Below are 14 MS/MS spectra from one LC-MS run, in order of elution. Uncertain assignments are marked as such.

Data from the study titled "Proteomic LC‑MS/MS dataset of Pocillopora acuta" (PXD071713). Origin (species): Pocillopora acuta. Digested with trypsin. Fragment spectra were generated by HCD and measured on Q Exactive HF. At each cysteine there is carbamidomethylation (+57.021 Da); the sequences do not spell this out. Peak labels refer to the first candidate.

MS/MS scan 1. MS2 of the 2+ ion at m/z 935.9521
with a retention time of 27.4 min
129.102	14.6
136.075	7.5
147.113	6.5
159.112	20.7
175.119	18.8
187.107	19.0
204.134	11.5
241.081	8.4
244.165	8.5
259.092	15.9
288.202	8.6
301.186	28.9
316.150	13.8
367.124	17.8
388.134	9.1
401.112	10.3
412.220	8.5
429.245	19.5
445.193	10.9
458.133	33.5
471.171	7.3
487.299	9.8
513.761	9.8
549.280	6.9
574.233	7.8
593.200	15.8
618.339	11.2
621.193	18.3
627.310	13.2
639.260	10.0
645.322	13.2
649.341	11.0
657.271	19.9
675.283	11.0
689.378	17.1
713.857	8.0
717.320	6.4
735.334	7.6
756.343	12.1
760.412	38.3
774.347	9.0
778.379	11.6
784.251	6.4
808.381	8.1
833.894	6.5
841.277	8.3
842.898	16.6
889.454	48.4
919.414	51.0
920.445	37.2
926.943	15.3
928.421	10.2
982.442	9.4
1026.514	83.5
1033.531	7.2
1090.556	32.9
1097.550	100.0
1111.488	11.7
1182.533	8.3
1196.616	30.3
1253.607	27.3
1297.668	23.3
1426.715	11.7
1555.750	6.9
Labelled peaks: -
Leading candidate: none found

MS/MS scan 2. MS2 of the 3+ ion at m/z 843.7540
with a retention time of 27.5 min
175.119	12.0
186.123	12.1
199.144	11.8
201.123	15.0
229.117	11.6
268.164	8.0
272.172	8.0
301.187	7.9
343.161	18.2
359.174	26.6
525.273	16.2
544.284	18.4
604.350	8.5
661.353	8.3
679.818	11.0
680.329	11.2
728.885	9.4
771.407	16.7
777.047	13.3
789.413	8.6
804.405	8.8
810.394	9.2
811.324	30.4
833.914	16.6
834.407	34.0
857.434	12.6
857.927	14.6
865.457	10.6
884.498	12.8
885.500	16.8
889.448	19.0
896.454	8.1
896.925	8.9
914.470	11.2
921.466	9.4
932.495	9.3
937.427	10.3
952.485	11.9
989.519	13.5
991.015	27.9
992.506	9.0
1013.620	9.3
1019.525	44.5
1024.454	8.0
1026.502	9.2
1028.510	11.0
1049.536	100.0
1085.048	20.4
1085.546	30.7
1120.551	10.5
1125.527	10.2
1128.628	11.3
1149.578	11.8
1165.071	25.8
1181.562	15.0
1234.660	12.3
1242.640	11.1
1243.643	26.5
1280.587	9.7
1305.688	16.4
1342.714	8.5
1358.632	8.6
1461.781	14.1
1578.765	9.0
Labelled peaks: y1 +R at 175.12 | y5 at 604.35 | y7 +NF at 865.46 | y8 +S at 952.49 | y9 +P at 1049.54 | y9^2 at 525.27 | y11 +GK at 1234.66 | y12 +A at 1305.69 | y14 +GV at 1461.78 | y16^2 +HD at 857.43 | y19^2 +PGL at 991.02 | y20^2 +G at 1019.53 | y21^2 +M at 1085.05 | y22^2 +C at 1165.07 | y22^3 at 777.05 | b2 +VV at 199.14 | b3 +C at 359.17 | int PGL at 268.16 | int DGVA at 343.16 | y21^2 isotope at 1085.55
Leading candidate: VVCMGPGLHDGVAGKPSNFTINTR isolated at M+2, probability 0.99

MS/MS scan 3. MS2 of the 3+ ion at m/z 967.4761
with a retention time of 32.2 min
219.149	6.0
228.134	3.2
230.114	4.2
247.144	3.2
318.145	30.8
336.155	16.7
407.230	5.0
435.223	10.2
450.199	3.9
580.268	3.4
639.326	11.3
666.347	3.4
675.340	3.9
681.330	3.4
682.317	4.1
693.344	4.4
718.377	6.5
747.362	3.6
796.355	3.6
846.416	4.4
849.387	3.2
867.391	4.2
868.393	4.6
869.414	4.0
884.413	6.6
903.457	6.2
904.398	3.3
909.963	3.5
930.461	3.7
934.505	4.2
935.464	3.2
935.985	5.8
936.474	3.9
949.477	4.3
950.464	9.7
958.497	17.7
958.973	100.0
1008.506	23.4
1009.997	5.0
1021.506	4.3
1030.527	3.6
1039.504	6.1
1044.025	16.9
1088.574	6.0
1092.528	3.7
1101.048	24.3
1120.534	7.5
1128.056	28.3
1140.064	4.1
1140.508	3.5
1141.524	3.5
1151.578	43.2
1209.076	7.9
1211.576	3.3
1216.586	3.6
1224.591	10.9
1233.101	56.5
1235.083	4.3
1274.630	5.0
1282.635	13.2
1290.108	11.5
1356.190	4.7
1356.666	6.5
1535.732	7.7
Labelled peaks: y13 at 1535.73 | y14^2 +R at 846.42 | y16^2 +PQ at 958.97 | y17^2 +V at 1008.51 | y18^2 +A at 1044.03 | y19^2 +N at 1101.05 | y20^2 +T at 1151.58 | y21^2 +Y at 1233.10 | y22^2 +V at 1282.64 | y23^2 +F at 1356.19 | b3 +STF at 336.16 | b4 +V at 435.22 | b8 at 884.41 | b19^2 at 1030.53 | y16-NH3^2 at 950.46 | y19-NH3^2 at 1092.53 | y21-NH3^2 at 1224.59 | b3-H2O at 318.15 | b5-H2O at 580.27 | b6-H2O at 681.33 | b7-NH3 at 796.36 | b8-NH3 at 867.39 | b19-H2O^2 at 1021.51 | int FV-CO at 219.15 | int LN at 228.13 | int FV at 247.14 | b8-NH3 isotope at 868.39
Leading candidate: STFVYTNAVPQRPVLNSGQWSQYEK isolated at M+1, probability 0.90

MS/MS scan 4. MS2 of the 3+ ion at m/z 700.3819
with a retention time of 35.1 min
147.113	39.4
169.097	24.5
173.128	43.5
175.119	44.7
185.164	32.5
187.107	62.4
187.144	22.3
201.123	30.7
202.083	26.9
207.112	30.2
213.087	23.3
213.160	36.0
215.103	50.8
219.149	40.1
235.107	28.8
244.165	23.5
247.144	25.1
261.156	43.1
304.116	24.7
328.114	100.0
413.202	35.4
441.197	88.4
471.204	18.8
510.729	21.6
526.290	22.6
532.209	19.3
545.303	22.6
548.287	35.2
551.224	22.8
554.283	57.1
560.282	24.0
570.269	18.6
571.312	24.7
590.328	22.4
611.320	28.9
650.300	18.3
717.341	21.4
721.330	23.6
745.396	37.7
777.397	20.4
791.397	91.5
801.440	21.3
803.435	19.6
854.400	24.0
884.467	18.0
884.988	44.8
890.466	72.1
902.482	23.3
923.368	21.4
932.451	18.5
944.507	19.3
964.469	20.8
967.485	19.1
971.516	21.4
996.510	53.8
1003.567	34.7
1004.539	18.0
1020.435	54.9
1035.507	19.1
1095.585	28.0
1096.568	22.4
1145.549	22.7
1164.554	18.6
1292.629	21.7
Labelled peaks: y1 +K at 147.11 | y7 at 791.40 | y8 +V at 890.47 | b10 at 996.51 | b11 +V at 1095.59 | b11^2 at 548.29 | y6-NH3 at 717.34
Leading candidate: KIPQGAEASNVLVGEMDVIK isolated at M+1, probability 0.85; or something unlisted, probability 0.15

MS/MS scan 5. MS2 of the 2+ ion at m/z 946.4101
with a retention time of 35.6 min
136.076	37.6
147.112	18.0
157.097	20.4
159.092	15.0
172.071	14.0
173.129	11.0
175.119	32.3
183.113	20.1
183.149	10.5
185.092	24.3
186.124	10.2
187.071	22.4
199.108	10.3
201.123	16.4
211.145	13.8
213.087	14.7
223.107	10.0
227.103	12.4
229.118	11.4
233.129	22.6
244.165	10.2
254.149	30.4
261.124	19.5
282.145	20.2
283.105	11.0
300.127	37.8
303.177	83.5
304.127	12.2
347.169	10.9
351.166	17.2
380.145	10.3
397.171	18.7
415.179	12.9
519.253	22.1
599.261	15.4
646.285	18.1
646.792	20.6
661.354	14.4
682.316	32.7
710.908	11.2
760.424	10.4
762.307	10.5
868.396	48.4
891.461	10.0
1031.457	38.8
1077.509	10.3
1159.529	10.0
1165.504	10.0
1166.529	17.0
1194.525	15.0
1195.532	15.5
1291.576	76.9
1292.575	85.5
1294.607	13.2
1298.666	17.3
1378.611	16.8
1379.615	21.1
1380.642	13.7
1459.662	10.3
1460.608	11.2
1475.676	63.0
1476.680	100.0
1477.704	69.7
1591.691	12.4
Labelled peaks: -
Leading candidate: no reliable match

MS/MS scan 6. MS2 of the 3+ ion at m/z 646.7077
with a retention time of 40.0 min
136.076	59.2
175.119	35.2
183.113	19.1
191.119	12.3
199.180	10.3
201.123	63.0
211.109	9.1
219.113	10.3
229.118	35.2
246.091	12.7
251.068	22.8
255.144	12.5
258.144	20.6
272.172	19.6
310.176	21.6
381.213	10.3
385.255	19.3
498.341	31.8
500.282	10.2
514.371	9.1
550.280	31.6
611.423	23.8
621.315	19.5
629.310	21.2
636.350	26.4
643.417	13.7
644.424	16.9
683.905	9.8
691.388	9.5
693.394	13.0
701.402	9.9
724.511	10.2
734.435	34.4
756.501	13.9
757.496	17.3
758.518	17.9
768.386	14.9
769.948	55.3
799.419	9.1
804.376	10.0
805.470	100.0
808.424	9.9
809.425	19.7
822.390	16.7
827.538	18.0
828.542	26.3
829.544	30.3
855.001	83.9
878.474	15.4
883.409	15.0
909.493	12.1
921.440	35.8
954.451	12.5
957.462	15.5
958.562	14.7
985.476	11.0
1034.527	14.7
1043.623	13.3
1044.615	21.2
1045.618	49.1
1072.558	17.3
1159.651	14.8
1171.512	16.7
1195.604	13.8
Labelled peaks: y1 +R at 175.12 | y2 +P at 272.17 | y3 +I at 385.26 | y4 +L at 498.34 | y5 +L at 611.42 | y6 +I at 724.51 | y11^2 at 683.91 | y12^2 +T at 734.44 | y13^2 +A at 769.95 | y14^2 +A at 805.47 | y15^2 +V at 855.00 | b2 +EV at 229.12 | y2-NH3 at 255.14 | b2-H2O at 211.11 | b3-H2O at 310.18 | b4-H2O at 381.21 | b11-H2O at 1195.60 | a2 at 201.12
Leading candidate: EVVAATLRDEEILLIPR isolated at M+1, probability 0.99

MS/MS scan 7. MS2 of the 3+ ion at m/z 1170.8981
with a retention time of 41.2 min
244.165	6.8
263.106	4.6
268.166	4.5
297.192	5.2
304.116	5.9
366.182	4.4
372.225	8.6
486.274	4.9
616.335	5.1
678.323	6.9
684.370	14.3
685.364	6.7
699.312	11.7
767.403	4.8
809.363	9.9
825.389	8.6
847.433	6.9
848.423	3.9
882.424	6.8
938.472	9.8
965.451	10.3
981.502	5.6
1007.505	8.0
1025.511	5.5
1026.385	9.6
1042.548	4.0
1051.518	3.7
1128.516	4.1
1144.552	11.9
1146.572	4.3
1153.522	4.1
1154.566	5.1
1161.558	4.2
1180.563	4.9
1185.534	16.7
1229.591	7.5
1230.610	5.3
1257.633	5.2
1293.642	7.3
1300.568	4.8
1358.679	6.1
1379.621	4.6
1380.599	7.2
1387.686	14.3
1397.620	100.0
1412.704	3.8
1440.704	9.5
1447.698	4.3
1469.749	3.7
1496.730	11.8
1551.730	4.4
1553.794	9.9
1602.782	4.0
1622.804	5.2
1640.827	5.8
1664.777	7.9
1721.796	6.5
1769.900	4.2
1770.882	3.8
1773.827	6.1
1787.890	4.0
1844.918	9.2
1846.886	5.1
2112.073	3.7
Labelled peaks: y3 +PQK at 372.23 | y6 +CYN at 809.36 | y8 +GV at 965.45 | y9 +Y at 1128.52 | y10 +G at 1185.53 | y11 +D at 1300.57 | y12 +P at 1397.62 | y12^2 at 699.31 | y15 +PAV at 1664.78 | y16 +G at 1721.80 | y22^2 at 1229.59 | y27^2 at 1496.73 | b6 at 616.34 | b10 at 1051.52 | b11 +E at 1180.56 | b12 +L at 1293.64 | b13 +F at 1440.70 | b14 +L at 1553.79 | b15 +S at 1640.83 | b16 +F at 1787.89 | b17 +G at 1844.92 | b20 +PAV at 2112.07 | y12-NH3 at 1380.60 | y28-H2O^2 at 1551.73 | b15-H2O at 1622.80 | b16-H2O at 1769.90 | b16-NH3 at 1770.88 | int PAV at 268.17 | int PSNHEL at 678.32
Leading candidate: LSTSQVPSNHELFLSFGPAVPDGYGVCYNPQK isolated at M+2, probability 0.99

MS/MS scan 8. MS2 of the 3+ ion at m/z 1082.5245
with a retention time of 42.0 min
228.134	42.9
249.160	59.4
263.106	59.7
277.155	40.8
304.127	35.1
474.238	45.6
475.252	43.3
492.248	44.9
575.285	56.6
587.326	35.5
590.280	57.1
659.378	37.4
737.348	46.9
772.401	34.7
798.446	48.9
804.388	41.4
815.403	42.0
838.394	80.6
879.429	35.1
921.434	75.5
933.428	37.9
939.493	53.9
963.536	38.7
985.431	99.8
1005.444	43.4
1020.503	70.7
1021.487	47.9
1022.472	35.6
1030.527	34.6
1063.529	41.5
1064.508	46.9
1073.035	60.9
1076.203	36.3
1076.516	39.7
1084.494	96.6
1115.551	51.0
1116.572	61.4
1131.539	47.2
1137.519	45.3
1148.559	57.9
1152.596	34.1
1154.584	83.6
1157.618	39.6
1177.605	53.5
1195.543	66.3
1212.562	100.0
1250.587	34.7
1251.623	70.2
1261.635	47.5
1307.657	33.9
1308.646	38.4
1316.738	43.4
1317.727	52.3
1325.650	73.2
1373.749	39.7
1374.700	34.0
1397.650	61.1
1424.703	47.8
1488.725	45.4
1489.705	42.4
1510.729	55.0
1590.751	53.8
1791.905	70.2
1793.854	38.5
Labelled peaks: y4 at 475.25 | y5 +D at 590.28 | y6 +F at 737.35 | y7 +T at 838.39 | y8 +M[Oxidation] at 985.43 | y9 +V at 1084.49 | y10 +Q at 1212.56 | y11 +I at 1325.65 | y12 +Y at 1488.73 | b2 +LY at 277.16 | b4 +NT at 492.25 | b10 at 1154.58 | b11 +P at 1251.62 | y8-CH4SO at 921.43 | y9-CH4SO at 1020.50 | y10-CH4SO at 1148.56 | y10-NH3 at 1195.54 | y12-CH4SO at 1424.70 | b4-H2O at 474.24 | b5-H2O at 587.33 | b14-H2O^2 at 804.39 | a2 at 249.16 | precursor-NH3^3 at 1076.52
Leading candidate: LYNTISNGKYPSWTMYIQVM[Oxidation]TFDQAEK isolated at M+1, probability 0.98

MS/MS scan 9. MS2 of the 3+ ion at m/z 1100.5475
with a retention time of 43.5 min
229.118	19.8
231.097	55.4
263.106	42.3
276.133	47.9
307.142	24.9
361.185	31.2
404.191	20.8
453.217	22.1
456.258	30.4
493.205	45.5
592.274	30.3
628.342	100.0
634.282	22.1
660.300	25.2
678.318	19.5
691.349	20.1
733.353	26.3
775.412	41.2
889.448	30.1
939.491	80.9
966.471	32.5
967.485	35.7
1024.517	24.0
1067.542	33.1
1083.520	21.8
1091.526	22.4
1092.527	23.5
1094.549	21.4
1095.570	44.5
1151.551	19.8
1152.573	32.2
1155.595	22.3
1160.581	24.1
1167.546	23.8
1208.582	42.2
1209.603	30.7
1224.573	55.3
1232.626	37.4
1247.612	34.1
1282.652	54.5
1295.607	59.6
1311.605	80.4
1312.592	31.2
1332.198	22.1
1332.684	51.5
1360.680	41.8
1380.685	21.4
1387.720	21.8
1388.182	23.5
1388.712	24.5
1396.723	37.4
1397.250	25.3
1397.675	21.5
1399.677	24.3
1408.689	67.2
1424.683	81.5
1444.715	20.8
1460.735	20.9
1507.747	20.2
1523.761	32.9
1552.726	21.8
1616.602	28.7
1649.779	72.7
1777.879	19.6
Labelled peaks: y2 +CK at 307.14 | y4 +GE at 493.21 | y5 +V at 592.27 | y6 +V at 691.35 | y8 +FQ at 966.47 | y10 +SV at 1152.57 | y12 +EV at 1380.69 | y14 +GD at 1552.73 | y15 +P at 1649.78 | y16 +K at 1777.88 | y16^2 at 889.45 | y18^2 +GV at 967.49 | y20^2 +SI at 1067.54 | y24^2 at 1282.65 | y25^2 +V at 1332.20 | b2 +TE at 231.10 | b5 +FQQ at 634.28 | b6 +V at 733.35 | y26-NH3^2 at 1387.72 | int FQQ at 404.19
Leading candidate: TEFQQVTSEISIGVKPGDEVSVFQVVGECK isolated at M+3, probability 0.98

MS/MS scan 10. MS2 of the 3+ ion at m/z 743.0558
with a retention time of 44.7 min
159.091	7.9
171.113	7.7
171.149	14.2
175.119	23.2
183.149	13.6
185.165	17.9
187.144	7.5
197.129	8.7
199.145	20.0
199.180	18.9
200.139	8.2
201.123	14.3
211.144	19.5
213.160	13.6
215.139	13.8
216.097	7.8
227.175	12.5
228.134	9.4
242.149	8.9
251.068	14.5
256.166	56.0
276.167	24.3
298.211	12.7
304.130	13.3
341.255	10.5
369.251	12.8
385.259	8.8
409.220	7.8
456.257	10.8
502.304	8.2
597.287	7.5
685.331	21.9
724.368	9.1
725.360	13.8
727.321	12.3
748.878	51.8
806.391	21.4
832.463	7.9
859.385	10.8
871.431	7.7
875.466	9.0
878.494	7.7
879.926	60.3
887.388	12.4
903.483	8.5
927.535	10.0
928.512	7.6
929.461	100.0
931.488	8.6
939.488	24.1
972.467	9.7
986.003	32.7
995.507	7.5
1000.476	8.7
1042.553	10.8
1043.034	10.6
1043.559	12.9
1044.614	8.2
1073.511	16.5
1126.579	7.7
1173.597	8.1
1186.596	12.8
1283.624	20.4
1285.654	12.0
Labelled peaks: y1 +R at 175.12 | y3 +SF at 409.22 | y5 +FE at 685.33 | y7 +SD at 887.39 | y8 +I at 1000.48 | y11 +PSV at 1283.62 | y13^2 +GR at 748.88 | y14^2 +N[Deamidated] at 806.39 | y15^2 +F at 879.93 | y16^2 +V at 929.46 | y17^2 +I at 986.00 | y18^2 +L at 1042.55 | b3 +AAL at 256.17 | b4 +I at 369.25 | a4 at 341.26 | int IV-CO at 185.17 | int LI-CO at 199.18 | int IS at 201.12 | int IV at 213.16 | int LI at 227.18 | int ALI at 298.21
Leading candidate: AALIVFN[Deamidated]GRPSVISDFESFR isolated at M+1, probability 0.90

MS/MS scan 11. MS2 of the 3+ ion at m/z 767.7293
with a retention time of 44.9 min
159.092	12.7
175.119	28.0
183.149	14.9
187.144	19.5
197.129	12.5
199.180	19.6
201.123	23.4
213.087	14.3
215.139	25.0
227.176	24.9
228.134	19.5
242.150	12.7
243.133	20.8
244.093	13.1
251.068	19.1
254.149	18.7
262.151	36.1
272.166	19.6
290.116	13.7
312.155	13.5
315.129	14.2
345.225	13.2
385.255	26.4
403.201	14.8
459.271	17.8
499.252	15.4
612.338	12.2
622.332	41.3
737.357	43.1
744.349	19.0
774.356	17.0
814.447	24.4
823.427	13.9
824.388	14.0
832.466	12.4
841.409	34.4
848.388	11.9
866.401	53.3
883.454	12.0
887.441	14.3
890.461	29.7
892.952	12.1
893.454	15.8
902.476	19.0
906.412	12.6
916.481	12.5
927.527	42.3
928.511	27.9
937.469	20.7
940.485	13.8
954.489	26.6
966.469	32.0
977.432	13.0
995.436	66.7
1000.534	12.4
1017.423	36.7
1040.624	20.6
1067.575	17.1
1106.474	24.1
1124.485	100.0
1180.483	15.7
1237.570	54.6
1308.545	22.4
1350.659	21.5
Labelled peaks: y1 +R at 175.12 | y2 +S at 262.15 | y6 at 774.36 | y7 +L at 887.44 | y8 +L at 1000.53 | y15^2 at 892.95 | b2 +IT at 215.14 | b4 +GM at 403.20 | y16-H2O^2 at 940.49 | b2-H2O at 197.13 | b3-H2O at 254.15 | b15-H2O^2 at 823.43 | a2 at 187.14 | y15^2 isotope at 893.45
Leading candidate: ITGMLLEIDNAELLHM[Oxidation]LDSR isolated at M+1, probability 0.90

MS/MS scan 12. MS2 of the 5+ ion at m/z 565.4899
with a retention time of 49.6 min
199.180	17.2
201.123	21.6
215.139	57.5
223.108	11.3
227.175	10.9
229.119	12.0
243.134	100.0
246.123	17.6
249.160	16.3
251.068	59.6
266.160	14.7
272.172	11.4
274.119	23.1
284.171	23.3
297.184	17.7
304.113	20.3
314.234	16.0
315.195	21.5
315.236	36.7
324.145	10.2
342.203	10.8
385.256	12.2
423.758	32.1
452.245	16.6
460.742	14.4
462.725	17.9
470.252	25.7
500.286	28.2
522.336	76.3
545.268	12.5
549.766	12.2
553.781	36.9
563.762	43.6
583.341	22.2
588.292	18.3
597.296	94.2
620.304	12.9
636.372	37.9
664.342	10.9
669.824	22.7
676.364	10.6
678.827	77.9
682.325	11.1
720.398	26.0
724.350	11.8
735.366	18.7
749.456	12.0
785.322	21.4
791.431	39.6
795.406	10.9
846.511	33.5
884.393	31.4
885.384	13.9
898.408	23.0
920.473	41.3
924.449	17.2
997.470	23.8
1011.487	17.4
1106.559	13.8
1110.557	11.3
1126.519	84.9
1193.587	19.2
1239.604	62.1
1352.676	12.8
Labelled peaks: y2 +HK at 284.17 | y3 +W at 470.25 | y4 +L at 583.34 | y5 +H at 720.40 | y6 +A at 791.43 | y7 +E at 920.47 | y7^2 at 460.74 | y8 +W at 1106.56 | y8^2 at 553.78 | y9 +S at 1193.59 | y9^2 at 597.30 | y10^2 +Y at 678.83 | y11^2 +L at 735.37 | b2 +LE at 243.13 | b3 +V at 342.20 | b9 at 924.45 | b9^2 at 462.73 | b11 +MA at 1126.52 | b11^2 at 563.76 | b12 +I at 1239.60 | b12^2 at 620.30 | b13 +L at 1352.68 | y2-H2O at 266.16 | y8-NH3^2 at 545.27 | y9-H2O^2 at 588.29 | y10-H2O^2 at 669.82 | a2 at 215.14 | int IL-CO at 199.18 | int EV-CO at 201.12 | int IL at 227.18 | int EV at 229.12 | int SW-CO at 246.12 | int SW at 274.12 | int WH at 324.15
Leading candidate: LEVSEAGTHMAILLYSWEAHLWHK isolated at M+2, probability 0.99

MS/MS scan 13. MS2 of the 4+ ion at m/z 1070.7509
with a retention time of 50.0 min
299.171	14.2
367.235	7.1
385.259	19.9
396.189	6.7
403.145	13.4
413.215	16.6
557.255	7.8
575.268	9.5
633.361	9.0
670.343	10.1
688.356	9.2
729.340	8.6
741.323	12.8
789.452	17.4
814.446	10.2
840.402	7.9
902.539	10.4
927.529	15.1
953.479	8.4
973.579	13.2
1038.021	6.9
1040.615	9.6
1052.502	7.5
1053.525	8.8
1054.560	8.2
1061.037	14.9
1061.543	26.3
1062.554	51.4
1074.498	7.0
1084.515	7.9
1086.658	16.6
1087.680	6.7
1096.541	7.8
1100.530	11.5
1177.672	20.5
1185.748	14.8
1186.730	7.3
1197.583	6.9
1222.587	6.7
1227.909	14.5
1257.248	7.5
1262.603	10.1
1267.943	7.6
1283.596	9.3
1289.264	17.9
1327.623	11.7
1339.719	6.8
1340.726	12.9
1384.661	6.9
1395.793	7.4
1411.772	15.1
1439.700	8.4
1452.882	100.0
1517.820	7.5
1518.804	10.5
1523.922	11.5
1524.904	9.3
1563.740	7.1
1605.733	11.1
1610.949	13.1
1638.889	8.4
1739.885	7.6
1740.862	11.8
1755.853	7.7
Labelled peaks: y6 at 741.32 | y7 +V at 840.40 | y8 +L at 953.48 | y9 +F at 1100.53 | y13 at 1605.73 | y27^2 at 1563.74 | y32^3 at 1227.91 | y34^3 +PS at 1289.26 | b3 +LGQ at 299.17 | b4 +N at 413.22 | b4-NH3 at 396.19 | b20-NH3^2 at 1074.50
Leading candidate: LGQNPSPSELEDLIRDVDADNSGHIDFNEFLVMM[Oxidation]SQTK isolated at M+2, probability 0.25; or LGQNPSPSELEDLIRDVDADNSGHIDFNEFLVM[Oxidation]MSQTK isolated at M+2, probability 0.20; or LGQNPSPSELEDLIRDVDADN[Deamidated]SGHIDFNEFLVMM[Oxidation]SQTK isolated at M+1, probability 0.15; or something unlisted, probability 0.40

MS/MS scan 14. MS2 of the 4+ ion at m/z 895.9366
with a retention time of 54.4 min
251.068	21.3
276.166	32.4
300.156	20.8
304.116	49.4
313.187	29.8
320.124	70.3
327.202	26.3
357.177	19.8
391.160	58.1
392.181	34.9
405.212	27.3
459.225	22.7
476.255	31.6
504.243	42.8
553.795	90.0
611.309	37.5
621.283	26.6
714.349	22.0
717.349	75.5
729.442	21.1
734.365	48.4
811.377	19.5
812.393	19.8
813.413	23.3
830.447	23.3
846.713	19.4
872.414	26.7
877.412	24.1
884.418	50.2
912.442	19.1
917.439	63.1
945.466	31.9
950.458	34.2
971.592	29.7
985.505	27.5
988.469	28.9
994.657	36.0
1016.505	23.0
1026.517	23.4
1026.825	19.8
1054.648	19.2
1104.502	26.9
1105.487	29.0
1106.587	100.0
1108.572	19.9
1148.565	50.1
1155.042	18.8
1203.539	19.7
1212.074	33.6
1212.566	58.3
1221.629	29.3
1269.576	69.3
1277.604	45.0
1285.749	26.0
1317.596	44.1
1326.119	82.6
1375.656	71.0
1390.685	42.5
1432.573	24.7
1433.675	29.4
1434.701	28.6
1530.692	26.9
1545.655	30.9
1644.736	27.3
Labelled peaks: y2 +TR at 276.17 | y3 +E at 405.21 | y5 +TD at 621.28 | y6 +L at 734.37 | y9 +PFK at 1106.59 | y9^2 at 553.80 | y10 +D at 1221.63 | y10^2 at 611.31 | y12 +PD at 1433.68 | y12^2 at 717.35 | y18^2 at 1104.50 | y19^2 +T at 1155.04 | y20^2 +N at 1212.07 | y21^2 +D at 1269.58 | y21^3 at 846.71 | y22^2 +L at 1326.12 | y22^3 at 884.42 | y23^2 +V at 1375.66 | y23^3 at 917.44 | y24^3 +V at 950.46 | y25^3 +N at 988.47 | b3 +GFD at 320.12 | b4 +A at 391.16 | b5 +L at 504.24 | b8 +LNV at 830.45 | b18^2 at 1016.51 | y13-H2O at 1530.69 | y20-NH3^2 at 1203.54 | y22-NH3^2 at 1317.60 | b7-NH3 at 714.35 | b8-NH3 at 813.41 | b23-NH3^2 at 1277.60 | int DAL at 300.16 | int NVV at 313.19 | int LNV at 327.20 | y20^2 isotope at 1212.57
Leading candidate: GFDALLNVVLDNTTECLRDPDDPFKLTDETR isolated at M+1, probability 0.98